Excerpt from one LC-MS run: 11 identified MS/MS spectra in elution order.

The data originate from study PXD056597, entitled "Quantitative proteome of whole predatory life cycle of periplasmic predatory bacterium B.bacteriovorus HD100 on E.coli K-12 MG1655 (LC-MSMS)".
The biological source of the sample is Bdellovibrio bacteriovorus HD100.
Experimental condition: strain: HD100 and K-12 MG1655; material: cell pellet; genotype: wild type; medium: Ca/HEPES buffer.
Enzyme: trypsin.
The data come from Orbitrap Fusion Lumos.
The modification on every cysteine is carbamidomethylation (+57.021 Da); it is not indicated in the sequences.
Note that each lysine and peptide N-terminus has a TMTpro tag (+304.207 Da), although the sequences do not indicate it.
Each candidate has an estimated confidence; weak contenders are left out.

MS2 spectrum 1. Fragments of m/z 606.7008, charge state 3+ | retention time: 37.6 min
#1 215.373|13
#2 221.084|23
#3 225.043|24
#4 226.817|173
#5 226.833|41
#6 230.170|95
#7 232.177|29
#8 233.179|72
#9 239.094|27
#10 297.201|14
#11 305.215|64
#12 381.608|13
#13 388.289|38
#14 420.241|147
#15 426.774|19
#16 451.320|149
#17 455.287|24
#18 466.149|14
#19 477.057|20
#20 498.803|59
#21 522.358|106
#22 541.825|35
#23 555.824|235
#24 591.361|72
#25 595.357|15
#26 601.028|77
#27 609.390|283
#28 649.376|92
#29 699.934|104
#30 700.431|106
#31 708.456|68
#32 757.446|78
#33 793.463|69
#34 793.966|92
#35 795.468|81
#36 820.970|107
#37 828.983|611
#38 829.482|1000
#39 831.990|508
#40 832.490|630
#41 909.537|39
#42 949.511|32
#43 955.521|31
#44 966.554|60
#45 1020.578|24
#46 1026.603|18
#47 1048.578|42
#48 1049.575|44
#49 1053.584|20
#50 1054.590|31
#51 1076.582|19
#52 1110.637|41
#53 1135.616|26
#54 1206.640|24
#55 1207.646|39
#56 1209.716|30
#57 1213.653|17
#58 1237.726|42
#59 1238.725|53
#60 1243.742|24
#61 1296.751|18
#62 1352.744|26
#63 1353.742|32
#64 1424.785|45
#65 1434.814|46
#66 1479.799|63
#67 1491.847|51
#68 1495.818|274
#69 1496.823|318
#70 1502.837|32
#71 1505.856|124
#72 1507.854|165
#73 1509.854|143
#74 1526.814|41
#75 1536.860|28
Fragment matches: 451.32 [y1 +K] | 522.36 [y2 +A] | 609.39 [y3 +S] | 708.46 [y4 +V] | 909.54 [y6 +SN] | 966.55 [y7 +G] | 699.93 [y8 2+ +K] | 420.24 [b1 +D] | 426.77 [b2 2+ +K] | 455.29 [b3 2+ +G] | 498.80 [b4 2+ +S] | 1110.64 [b5 +N] | 555.82 [b5 2+] | 1209.72 [b6 +V] | 1296.75 [b7 +S] | 601.03 [parent-NH3 3+] | 305.22 [whole tag] | 700.43 [y8 2+ iso1]
Likeliest peptide: DKGSNVSAK [99%]

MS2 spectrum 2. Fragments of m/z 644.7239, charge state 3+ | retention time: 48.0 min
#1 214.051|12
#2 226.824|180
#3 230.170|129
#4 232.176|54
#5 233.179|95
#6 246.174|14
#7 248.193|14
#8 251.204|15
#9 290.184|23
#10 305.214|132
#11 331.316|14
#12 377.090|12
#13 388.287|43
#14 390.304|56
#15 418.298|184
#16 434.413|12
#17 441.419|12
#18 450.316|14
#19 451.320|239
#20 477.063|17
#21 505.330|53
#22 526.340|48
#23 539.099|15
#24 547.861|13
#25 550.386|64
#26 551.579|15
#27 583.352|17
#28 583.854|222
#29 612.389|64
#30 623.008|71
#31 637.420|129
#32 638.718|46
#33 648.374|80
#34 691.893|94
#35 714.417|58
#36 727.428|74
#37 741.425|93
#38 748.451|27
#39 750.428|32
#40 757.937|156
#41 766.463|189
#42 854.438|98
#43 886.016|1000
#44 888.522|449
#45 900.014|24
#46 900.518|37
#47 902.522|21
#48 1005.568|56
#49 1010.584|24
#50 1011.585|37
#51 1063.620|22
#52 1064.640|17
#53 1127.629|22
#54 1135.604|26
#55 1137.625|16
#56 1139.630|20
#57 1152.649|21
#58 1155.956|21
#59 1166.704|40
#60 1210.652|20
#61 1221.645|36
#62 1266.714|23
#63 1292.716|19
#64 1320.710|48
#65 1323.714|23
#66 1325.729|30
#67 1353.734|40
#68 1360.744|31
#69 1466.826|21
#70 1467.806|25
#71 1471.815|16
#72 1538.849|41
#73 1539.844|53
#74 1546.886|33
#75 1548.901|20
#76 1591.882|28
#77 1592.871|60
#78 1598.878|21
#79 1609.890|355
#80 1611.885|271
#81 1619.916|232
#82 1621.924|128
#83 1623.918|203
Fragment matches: 451.32 [y1 +K] | 550.39 [y2 +V] | 637.42 [y3 +S] | 766.46 [y4 +E] | 714.42 [y7 2+ +NKD] | 757.94 [y8 2+ +S] | 418.30 [b1 +L] | 505.33 [b2 +S] | 526.34 [b4 2+ +NK] | 1166.70 [b5 +D] | 583.85 [b5 2+] | 648.37 [b6 2+ +E] | 691.89 [b7 2+ +S] | 741.43 [b8 2+ +V] | 748.45 [y4-H2O] | 390.30 [a1] | 638.72 [parent-H2O 3+] | 305.21 [whole tag]
Likeliest peptide: LSNKDESVK [99%]

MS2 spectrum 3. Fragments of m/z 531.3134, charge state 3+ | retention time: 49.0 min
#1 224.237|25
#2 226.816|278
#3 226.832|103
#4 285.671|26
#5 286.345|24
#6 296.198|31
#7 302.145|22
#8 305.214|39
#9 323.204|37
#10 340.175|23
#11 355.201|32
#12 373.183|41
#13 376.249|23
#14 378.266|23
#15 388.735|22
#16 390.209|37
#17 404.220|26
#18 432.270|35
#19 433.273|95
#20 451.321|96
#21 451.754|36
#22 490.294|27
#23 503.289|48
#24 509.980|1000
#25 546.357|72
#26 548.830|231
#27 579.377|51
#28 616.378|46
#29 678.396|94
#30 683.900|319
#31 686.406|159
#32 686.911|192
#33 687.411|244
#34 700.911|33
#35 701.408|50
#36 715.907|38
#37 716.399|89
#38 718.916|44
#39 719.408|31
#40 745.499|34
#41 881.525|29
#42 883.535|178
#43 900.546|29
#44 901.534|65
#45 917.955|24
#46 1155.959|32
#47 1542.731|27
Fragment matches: 390.21 [y4] | 503.29 [y5 +L] | 616.38 [y6 +I] | 687.41 [y7 +A] | 883.54 [y9 +PV] | 355.20 [b3 2+ +TM(ox)R] | 302.15 [y3-NH3] | 373.18 [y4-NH3] | 378.27 [a1] | 509.98 [parent-CH4SO 3+] | 305.21 [whole tag]
Likeliest peptide: TM(ox)RPVAILAGSR [90%]

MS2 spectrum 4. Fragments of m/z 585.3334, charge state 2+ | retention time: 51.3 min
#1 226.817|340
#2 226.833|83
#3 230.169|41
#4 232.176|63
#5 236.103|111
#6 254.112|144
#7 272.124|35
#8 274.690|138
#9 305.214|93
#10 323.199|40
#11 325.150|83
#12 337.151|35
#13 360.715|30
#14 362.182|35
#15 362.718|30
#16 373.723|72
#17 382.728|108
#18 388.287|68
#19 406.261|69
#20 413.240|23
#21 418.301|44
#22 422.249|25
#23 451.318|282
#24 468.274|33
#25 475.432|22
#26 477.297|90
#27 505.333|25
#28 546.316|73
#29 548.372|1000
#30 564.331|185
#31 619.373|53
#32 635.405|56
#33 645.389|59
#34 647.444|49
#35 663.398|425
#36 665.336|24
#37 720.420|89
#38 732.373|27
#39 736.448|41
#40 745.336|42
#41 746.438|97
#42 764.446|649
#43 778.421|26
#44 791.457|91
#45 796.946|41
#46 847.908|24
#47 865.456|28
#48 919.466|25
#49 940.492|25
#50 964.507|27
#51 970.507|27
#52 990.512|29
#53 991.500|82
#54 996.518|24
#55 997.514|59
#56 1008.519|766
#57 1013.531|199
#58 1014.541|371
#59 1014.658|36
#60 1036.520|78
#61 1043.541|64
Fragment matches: 665.34 [y6] | 778.42 [y7 +I] | 505.33 [b2 +SI] | 619.37 [b3 +N] | 720.42 [b4 +T] | 791.46 [b5 +A] | 362.18 [y3-NH3] | 305.21 [whole tag]
Likeliest peptide: SINTAFGR [90%]
Likely interfering peptide: TASVTPSSAVPK [z=3] - 451.32 [y1] | 477.30 [b2] | 548.37 [y2] | 564.33 [b3] | 647.44 [y3] | 663.40 [b4] | 764.45 [b5]

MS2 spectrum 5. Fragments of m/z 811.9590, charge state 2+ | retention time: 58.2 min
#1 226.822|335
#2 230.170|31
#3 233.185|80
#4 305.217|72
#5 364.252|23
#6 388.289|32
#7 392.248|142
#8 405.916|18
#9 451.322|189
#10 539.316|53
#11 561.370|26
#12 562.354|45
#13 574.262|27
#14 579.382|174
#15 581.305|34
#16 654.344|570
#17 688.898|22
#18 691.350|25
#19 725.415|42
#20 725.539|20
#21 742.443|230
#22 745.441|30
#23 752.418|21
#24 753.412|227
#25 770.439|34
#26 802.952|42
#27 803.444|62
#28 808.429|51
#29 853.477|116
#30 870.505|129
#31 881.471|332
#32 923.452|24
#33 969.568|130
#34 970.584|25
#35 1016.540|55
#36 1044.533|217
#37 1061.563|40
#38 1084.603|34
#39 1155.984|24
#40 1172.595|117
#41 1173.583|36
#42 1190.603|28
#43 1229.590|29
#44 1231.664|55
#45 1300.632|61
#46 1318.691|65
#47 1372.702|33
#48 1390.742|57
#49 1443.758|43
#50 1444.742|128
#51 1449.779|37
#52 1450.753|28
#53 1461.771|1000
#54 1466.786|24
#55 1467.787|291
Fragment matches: 451.32 [y1 +K] | 579.38 [y2 +Q] | 742.44 [y3 +Y] | 870.51 [y4 +Q] | 969.57 [y5 +V] | 1084.60 [y6 +D] | 1231.66 [y7 +F] | 392.25 [b1 +S] | 539.32 [b2 +F] | 654.34 [b3 +D] | 753.41 [b4 +V] | 881.47 [b5 +Q] | 1044.53 [b6 +Y] | 1172.60 [b7 +Q] | 561.37 [y2-H2O] | 562.35 [y2-NH3] | 725.42 [y3-NH3] | 853.48 [y4-NH3] | 364.25 [a1] | 1016.54 [a6] | 802.95 [parent-H2O 2+] | 803.44 [parent-NH3 2+] | 305.22 [whole tag]
Likeliest peptide: SFDVQYQK [90%]

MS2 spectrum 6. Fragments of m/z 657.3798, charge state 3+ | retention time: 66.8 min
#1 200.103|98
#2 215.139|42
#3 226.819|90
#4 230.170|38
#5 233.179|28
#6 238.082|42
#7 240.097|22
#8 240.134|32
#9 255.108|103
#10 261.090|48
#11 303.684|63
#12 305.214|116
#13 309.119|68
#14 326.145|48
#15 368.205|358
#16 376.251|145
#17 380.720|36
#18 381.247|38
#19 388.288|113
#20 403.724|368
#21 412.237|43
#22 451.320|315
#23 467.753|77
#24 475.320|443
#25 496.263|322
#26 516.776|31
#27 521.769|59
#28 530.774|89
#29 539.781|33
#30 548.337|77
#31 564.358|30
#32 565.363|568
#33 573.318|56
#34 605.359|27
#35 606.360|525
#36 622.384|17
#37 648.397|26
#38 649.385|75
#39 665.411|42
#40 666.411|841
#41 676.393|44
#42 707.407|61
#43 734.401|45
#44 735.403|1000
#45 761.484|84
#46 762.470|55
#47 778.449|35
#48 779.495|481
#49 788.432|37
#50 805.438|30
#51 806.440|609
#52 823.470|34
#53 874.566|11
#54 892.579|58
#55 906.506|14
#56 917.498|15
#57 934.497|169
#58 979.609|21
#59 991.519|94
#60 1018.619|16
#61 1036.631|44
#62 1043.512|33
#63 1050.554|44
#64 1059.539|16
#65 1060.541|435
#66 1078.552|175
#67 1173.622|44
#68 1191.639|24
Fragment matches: 451.32 [y1 +K] | 565.36 [y2 +N] | 666.41 [y3 +T] | 779.50 [y4 +L] | 892.58 [y5 +I] | 979.61 [y6 +S] | 1036.63 [y7 +G] | 376.25 [b1 +A] | 475.32 [b2 +V] | 606.36 [b3 +M] | 735.40 [b4 +E] | 806.44 [b5 +A] | 934.50 [b6 +Q] | 991.52 [b7 +G] | 1078.55 [b8 +S] | 1191.64 [b9 +I] | 548.34 [y2-NH3] | 648.40 [y3-H2O] | 649.39 [y3-NH3] | 761.48 [y4-H2O] | 762.47 [y4-NH3] | 381.25 [y4-H2O 2+] | 874.57 [y5-H2O] | 1018.62 [y7-H2O] | 788.43 [b5-H2O] | 1060.54 [b8-H2O] | 1173.62 [b9-H2O] | 707.41 [a4] | 778.45 [a5] | 906.51 [a6] | 1050.55 [a8] | 200.10 [internal-AQ] | 215.14 [internal-LT] | 261.09 [internal-ME] | 305.21 [whole tag]
Likeliest peptide: AVMEAQGSILTNK [99%]

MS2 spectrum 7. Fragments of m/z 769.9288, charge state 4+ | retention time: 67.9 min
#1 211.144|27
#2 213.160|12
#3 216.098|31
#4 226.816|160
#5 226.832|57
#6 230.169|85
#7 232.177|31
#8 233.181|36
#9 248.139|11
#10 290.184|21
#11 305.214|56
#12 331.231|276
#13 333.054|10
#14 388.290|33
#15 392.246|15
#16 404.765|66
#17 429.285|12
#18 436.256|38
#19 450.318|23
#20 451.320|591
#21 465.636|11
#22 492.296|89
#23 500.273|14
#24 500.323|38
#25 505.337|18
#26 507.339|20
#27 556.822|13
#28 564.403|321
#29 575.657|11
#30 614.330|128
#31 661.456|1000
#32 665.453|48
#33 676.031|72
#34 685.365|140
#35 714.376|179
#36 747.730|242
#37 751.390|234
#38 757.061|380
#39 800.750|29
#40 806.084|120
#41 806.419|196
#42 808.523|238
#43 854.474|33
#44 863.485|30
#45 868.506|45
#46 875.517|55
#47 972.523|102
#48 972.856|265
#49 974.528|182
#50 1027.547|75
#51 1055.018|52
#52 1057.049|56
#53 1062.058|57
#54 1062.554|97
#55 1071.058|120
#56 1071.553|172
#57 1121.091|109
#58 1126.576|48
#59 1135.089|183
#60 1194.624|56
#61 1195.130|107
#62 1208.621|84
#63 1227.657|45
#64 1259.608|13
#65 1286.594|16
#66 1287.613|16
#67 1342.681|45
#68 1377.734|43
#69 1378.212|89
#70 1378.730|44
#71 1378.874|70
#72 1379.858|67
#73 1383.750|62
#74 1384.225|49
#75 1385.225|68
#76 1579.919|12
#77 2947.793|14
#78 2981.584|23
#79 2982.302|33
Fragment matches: 451.32 [y1 +K] | 564.40 [y2 +L] | 661.46 [y3 +P] | 331.23 [y3 2+] | 808.52 [y4 +F] | 404.77 [y4 2+] | 436.26 [b1 +M] | 492.30 [b3 2+ +KD] | 556.82 [b4 2+ +E] | 1227.66 [b5 +D] | 614.33 [b5 2+] | 1342.68 [b6 +D] | 575.66 [b9 3+ +RLL] | 1027.55 [b12 2+ +SNQ] | 685.37 [b12 3+] | 1071.06 [b13 2+ +S] | 714.38 [b13 3+] | 1135.09 [b14 2+ +Q] | 757.06 [b14 3+] | 1208.62 [b15 2+ +F] | 806.08 [b15 3+] | 974.53 [y14-NH3 2+] | 1062.06 [b13-H2O 2+] | 1062.55 [b13-NH3 2+] | 1126.58 [b14-NH3 2+] | 211.14 [internal-PL] | 216.10 [internal-QS] | 305.21 [whole tag] | 806.42 [b15 3+ iso1] | 1071.55 [b13 2+ iso1]
Likeliest peptide: MKDEDDRLLSNQSQFPLK [99%]

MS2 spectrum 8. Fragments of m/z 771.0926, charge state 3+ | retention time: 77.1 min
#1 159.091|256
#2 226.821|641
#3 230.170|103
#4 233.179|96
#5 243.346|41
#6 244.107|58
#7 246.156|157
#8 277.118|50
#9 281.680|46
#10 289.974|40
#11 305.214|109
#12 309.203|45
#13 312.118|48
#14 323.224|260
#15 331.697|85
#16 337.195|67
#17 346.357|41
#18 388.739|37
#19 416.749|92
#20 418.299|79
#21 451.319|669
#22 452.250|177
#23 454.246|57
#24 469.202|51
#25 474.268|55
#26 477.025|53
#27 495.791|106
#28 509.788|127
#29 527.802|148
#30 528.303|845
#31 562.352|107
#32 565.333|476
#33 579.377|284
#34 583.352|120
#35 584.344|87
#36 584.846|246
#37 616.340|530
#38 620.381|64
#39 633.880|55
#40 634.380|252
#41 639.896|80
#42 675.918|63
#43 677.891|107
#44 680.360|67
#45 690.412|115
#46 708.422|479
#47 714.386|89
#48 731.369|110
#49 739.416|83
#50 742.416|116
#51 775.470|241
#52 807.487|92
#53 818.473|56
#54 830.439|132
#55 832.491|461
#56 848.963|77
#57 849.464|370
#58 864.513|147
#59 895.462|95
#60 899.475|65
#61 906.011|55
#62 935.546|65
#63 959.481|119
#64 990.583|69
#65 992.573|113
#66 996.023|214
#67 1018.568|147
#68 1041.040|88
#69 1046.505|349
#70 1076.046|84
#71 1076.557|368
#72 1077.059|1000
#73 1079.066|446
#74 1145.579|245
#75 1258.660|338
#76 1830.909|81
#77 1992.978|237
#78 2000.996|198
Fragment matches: 451.32 [y1 +K] | 579.38 [y2 +Q] | 708.42 [y3 +E] | 807.49 [y4 +V] | 864.51 [y5 +G] | 935.55 [y6 +A] | 992.57 [y7 +G] | 452.25 [b1 +M(ox)] | 565.33 [b2 +I] | 775.47 [b4 +PL] | 832.49 [b5 +G] | 1018.57 [b6 +W] | 562.35 [y2-NH3] | 281.68 [y2-NH3 2+] | 690.41 [y3-H2O] | 454.25 [internal-PLGW] | 159.09 [immonium W] | 305.21 [whole tag]
Likeliest peptide: M(ox)IPLGWAETGAGVEQK [99%]

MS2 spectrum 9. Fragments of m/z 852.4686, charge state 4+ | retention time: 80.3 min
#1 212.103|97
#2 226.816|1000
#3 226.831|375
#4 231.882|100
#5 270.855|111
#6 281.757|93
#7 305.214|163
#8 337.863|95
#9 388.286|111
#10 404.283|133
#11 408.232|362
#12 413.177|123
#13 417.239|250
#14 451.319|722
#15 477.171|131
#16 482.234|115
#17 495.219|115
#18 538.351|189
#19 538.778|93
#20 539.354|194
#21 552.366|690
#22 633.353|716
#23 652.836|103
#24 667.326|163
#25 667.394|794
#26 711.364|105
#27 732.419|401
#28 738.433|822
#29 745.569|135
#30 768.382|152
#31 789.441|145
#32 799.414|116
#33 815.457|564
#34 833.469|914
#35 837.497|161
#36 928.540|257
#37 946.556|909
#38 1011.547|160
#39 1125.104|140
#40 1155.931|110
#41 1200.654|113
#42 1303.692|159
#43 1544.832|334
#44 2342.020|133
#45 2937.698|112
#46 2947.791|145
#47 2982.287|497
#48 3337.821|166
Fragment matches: 451.32 [y1 +K] | 552.37 [y2 +T] | 667.39 [y3 +D] | 738.43 [y4 +A] | 837.50 [y5 +V] | 633.35 [b3 +NVD] | 732.42 [b4 +V] | 833.47 [b5 +T] | 946.56 [b6 +I] | 1011.55 [b16 2+] | 1125.10 [b18 2+ +IN] | 815.46 [b5-H2O] | 928.54 [b6-H2O] | 212.10 [internal-PN] | 413.18 [internal-PNSN] | 305.21 [whole tag]
Likeliest peptide: NVDVTIPNSNVLNSHIINYSAVADTK [90%]

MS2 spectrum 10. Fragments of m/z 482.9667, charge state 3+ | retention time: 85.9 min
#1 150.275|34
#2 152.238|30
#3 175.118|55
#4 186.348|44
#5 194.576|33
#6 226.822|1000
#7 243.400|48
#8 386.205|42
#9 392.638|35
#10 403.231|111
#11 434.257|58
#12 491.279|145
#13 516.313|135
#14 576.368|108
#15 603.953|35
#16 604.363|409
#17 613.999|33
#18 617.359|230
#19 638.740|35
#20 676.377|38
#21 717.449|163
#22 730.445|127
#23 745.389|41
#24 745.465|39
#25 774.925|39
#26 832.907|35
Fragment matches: 175.12 [y1 +R] | 403.23 [y3 +VE] | 516.31 [y4 +I] | 617.36 [y5 +T] | 730.45 [y6 +L] | 434.26 [b1 +E] | 491.28 [b2 +G] | 604.36 [b3 +L] | 717.45 [b4 +L] | 386.21 [y3-NH3] | 576.37 [a3]
Likeliest peptide: EGLLLTIVER [99%]

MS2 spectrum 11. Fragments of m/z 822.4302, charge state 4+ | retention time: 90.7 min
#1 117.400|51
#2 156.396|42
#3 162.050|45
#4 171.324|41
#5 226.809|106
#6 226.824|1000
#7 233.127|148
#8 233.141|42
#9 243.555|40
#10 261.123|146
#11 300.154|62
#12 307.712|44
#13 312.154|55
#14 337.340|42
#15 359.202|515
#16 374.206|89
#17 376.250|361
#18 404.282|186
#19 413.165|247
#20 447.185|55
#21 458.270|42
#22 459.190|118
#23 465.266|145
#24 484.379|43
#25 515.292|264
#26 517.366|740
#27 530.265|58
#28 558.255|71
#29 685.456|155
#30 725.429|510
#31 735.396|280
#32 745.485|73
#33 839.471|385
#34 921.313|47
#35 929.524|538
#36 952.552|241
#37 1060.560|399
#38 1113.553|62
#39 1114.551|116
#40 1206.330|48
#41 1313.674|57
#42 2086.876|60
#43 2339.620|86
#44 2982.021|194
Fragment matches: 359.20 [y3 +PSR] | 458.27 [y4 +V] | 515.29 [y5 +G] | 725.43 [y7 +PL] | 839.47 [y8 +N] | 952.55 [y9 +L] | 1313.67 [y12 +DM(ox)V] | 404.28 [b1 +V] | 517.37 [b2 +L] | 685.46 [b4 +PA] | 929.52 [b6 +ED] | 1060.56 [b7 +M] | 233.13 [internal-PY-CO] | 261.12 [internal-PY] | 300.15 [internal-LAD] | 312.15 [internal-PVD] | 374.21 [internal-PYL] | 413.17 [internal-PAED] | 459.19 [internal-PVDM(ox)] | 558.26 [internal-PVDM(ox)V]
Likeliest peptide: VLPAEDMPYLADGTPVDM(ox)VLNPLGVPSR [90%]